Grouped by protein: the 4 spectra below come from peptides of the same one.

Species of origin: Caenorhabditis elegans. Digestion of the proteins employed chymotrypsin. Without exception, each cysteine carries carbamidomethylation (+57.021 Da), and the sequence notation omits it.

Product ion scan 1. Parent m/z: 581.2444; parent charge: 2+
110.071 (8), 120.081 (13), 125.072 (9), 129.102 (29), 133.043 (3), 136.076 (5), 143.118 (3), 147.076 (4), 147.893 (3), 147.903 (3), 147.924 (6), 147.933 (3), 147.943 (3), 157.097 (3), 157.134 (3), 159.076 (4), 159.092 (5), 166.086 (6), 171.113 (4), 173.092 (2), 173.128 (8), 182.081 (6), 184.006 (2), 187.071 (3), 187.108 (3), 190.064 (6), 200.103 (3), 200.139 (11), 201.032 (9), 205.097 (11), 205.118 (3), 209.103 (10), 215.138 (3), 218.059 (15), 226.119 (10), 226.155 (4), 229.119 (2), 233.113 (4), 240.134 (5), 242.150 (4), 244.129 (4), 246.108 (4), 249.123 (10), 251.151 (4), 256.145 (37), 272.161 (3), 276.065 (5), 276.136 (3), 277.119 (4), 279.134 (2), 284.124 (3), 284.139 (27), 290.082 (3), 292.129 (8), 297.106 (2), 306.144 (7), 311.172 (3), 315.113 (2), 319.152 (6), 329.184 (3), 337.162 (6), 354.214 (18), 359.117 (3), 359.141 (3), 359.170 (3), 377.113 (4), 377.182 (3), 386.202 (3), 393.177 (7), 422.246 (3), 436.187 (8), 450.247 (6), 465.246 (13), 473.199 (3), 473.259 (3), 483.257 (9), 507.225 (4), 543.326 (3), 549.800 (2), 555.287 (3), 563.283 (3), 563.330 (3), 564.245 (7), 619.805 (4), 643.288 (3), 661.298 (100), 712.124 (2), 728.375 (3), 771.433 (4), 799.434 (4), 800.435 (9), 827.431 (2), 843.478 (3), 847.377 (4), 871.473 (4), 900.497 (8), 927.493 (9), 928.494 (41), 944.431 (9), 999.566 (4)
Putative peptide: GCPWPGAKEC, probability 0.99
Fragment annotation:
133.043  C(cam) immonium
159.092  W immonium
190.064  a2
218.059  b2
226.119  int PGA
290.082  y2-H2O
311.172  int AKE-H2O
315.113  b3
329.184  int AKE
354.214  int PGAK
386.202  int GAKE
436.187  y3
483.257  int PGAKE
507.225  y4
564.245  y5
643.288  y6-H2O
661.298  y6
847.377  y7
944.431  y8

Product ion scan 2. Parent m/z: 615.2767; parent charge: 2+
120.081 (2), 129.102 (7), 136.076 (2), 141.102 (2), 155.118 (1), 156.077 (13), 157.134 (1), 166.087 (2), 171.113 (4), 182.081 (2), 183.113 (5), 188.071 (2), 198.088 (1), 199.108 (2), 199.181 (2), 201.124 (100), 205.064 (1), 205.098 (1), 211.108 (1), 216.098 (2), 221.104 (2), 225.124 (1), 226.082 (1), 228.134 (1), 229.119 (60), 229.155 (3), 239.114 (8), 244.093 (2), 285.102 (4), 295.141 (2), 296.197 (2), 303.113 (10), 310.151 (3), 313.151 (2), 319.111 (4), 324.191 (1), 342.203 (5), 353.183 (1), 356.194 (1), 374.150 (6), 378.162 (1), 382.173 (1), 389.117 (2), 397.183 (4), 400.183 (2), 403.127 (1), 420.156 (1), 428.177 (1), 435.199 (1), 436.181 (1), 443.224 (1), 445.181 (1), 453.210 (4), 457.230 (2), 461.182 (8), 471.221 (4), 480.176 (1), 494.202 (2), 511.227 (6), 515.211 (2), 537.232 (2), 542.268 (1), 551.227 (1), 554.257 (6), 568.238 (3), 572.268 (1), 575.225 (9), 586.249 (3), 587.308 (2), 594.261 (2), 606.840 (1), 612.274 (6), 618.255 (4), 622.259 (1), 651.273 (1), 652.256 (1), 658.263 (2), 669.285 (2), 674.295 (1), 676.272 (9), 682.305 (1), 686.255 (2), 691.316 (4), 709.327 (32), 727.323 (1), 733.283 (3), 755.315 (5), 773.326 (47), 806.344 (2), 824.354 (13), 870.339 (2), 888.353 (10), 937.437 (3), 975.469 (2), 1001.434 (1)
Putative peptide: DLIDPTNSAM[Oxidation]H, probability 0.99
Fragment annotation:
156.077  y1
171.113  int PT-CO
198.088  int TN-H2O
199.108  int PT
201.124  a2
211.108  b2-H2O
216.098  int TN
229.119  b2
239.114  y2-CH4SO
285.102  y2-H2O
295.141  int PTN-H2O
303.113  y2
310.151  y3-CH4SO
313.151  int PTN
324.191  b3-H2O
342.203  b3
374.150  y3
378.162  y7-H2O 2+
397.183  y4-CH4SO
400.183  int PTNS
420.156  int NSAM[Oxidation]
428.177  int DPTN
457.230  b4
461.182  y4
471.221  int PTNSA
511.227  y5-CH4SO
575.225  y5
612.274  y6-CH4SO
618.255  int PTNSAM[Oxidation]
658.263  y6-H2O
676.272  y6
709.327  y7-CH4SO
755.315  y7-H2O
773.326  y7
824.354  y8-CH4SO
870.339  y8-H2O
888.353  y8
937.437  y9-CH4SO
1001.434  y9

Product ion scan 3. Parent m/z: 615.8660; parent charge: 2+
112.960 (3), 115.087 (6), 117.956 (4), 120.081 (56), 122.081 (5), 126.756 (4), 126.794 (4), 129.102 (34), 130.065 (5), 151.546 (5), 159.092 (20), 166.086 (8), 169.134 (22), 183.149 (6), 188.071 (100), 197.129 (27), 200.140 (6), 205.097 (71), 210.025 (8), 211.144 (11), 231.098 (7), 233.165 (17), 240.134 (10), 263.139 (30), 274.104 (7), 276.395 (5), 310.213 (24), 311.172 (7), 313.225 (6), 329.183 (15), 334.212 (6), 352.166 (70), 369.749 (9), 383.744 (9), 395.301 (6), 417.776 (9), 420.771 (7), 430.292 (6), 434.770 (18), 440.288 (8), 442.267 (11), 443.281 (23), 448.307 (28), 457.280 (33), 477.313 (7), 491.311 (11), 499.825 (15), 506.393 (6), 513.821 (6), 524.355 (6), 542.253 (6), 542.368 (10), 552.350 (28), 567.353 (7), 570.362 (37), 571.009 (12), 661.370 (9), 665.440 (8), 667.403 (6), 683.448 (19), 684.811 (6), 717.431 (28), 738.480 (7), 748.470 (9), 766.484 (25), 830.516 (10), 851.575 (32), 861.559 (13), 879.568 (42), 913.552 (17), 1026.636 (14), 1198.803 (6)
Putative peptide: KAEKLPVLFW, probability 0.99
Fragment annotation:
120.081  F immonium
159.092  W immonium
169.134  int PV-CO
183.149  int LP-CO
197.129  int PV
200.140  b2
205.097  y1
211.144  int LP
310.213  int LPV
311.172  b3-H2O
329.183  b3
334.212  b6 2+
352.166  y2
383.744  b7 2+
440.288  b8 2+
442.267  int AEKL
457.280  b4
513.821  b9 2+
542.368  a5
552.350  b5-H2O
570.362  b5
661.370  y5
748.470  b7-H2O
766.484  b7
851.575  a8
861.559  b8-H2O
879.568  b8
1026.636  b9

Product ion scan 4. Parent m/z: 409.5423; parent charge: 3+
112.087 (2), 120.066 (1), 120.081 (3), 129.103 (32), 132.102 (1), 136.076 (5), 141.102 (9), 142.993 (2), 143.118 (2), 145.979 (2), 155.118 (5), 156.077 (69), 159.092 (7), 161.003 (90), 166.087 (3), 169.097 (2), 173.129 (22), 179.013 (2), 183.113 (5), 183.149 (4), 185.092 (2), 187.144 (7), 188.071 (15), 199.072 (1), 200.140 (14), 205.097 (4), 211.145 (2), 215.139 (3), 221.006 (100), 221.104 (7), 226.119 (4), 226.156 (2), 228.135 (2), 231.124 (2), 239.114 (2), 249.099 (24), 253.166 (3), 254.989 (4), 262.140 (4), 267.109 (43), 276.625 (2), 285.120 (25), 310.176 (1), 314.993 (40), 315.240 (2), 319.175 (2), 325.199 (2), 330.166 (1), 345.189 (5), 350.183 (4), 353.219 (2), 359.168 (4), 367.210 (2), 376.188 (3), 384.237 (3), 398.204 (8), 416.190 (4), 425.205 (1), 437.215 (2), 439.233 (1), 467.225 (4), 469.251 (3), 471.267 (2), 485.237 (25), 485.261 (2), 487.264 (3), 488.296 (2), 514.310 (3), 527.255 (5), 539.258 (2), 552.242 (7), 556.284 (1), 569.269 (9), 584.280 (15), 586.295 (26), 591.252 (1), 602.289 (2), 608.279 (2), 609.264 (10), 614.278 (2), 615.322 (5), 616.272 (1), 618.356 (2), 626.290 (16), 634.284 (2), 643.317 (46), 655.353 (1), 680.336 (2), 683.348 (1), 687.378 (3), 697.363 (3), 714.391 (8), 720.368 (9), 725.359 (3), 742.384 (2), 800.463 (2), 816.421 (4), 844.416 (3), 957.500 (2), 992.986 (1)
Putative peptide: NIRSDGVSIEH, probability 0.99
Fragment annotation:
112.087  R-NH3 immonium
156.077  y1
200.140  a2
228.135  b2
267.109  y2-H2O
285.120  y2
330.166  int SIE
359.168  int RSD
367.210  b3-NH3
384.237  b3
398.204  y3
416.190  int RSDG
467.225  y4-H2O
471.267  b4
485.237  y4
569.269  b5-NH3
586.295  b5
615.322  a6
626.290  b6-NH3
643.317  b6
714.391  a7
725.359  b7-NH3
742.384  b7

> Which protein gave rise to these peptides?
Gut esterase 1 (ges-1, Q04457).

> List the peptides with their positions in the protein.
KAEKLPVLFW (103-112), GCPWPGAKEC (249-258), NIRSDGVSIEH (515-525), DLIDPTNSAMH (545-555).

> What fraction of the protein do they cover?
The protein has 562 residues and they cover 42 of them (7%).